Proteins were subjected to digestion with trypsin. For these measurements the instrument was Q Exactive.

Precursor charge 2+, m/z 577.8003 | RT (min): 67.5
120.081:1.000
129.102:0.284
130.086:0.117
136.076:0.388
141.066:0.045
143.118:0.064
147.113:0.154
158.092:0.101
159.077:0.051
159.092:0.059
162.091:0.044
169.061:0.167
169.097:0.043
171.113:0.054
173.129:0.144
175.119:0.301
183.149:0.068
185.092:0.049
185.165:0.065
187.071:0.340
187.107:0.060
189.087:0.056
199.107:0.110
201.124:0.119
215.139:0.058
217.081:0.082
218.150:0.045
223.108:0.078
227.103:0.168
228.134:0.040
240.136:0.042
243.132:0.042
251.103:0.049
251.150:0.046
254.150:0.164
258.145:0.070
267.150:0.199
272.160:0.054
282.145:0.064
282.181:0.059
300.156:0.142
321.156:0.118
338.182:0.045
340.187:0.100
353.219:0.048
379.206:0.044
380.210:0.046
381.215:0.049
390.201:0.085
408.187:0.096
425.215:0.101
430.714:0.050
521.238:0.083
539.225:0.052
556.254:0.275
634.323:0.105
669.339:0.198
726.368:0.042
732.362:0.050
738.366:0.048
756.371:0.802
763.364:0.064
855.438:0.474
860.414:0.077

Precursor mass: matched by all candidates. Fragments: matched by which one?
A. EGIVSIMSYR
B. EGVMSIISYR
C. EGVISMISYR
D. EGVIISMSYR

Candidate A. Match counts for b and y ions: 9 for A, 4 for B, 6 for C and 6 for D.

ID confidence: very high
Fragment matches: 136.076 imm(Y), 143.118 GI-CO internal, 158.092 y1-NH3+, 159.077 a2+, 169.061 b2-H2O+, 169.097 VS-H2O internal, 171.113 GI internal, 173.129 SI-CO internal, 175.119 y1+, 187.071 b2+, 187.107 VS internal, 201.124 SI internal, 223.108 SY-CO internal, 251.103 SY internal, 272.160 a3+, 282.145 b3-H2O+, 300.156 b3+, 321.156 y2-NH3+, 338.182 y2+, 381.215 b4-H2O+, 408.187 y3-NH3+, 425.215 y3+, 539.225 y4-NH3+, 556.254 y4+, 669.339 y5+, 738.366 y6-H2O+, 756.371 y6+, 855.438 y7+